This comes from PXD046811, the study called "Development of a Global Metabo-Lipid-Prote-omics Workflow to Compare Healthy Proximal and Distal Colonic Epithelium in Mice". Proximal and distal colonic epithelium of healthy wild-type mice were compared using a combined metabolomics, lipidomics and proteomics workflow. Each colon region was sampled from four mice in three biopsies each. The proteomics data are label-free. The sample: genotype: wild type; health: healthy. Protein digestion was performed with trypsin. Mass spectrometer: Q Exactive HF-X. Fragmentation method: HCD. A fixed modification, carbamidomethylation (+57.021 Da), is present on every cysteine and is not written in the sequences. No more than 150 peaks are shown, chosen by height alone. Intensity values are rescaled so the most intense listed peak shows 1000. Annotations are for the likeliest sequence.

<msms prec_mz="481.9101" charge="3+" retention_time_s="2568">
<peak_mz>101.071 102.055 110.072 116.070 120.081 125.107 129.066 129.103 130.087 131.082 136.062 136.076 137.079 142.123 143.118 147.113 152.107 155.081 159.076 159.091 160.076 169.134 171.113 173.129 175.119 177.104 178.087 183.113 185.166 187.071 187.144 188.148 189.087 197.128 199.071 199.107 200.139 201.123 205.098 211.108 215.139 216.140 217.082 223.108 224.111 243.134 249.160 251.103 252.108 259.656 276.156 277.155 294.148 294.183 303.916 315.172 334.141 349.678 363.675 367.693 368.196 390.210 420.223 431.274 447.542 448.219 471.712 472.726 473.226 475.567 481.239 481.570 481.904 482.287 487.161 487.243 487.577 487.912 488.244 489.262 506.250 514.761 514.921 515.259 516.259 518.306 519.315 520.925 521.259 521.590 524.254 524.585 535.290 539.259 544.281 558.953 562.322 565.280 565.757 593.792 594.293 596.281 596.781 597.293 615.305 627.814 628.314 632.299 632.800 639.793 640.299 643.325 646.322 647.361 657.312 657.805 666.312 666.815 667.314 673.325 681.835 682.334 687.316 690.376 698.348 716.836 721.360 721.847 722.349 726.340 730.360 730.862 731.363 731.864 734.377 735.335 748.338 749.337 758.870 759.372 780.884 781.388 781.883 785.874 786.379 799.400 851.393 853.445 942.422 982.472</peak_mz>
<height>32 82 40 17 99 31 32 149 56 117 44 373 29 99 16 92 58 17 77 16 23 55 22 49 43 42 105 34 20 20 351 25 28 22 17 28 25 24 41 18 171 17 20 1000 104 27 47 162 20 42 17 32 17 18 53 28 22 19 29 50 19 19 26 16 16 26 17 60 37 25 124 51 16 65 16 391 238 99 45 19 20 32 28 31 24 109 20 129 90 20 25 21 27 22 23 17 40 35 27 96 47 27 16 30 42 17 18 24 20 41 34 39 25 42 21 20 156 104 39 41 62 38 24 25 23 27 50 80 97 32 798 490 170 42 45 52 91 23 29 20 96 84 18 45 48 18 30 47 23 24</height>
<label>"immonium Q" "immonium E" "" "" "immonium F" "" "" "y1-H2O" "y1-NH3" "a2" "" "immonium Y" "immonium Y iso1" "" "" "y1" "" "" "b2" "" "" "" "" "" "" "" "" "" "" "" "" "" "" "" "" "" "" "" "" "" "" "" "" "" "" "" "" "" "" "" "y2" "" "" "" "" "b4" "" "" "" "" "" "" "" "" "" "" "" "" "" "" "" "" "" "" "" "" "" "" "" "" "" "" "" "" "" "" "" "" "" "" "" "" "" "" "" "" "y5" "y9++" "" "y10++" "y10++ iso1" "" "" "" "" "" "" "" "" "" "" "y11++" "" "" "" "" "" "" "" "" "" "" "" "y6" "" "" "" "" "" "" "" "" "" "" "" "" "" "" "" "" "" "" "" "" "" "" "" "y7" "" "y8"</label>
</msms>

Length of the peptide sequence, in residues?
Its length is 13 residues.

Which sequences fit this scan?
SAVGFEYQGKTEK
Estimated confidence: confident

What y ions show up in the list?
y1, y2, y5, y6, y7, y8, y9, y10 and y11.

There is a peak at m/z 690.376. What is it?
m/z 690.376 is assigned as y6, that is, the last 6 residues (QGKTEK), charge 1+.

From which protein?
Src substrate cortactin (Cttn, Q60598), residues 135 to 147.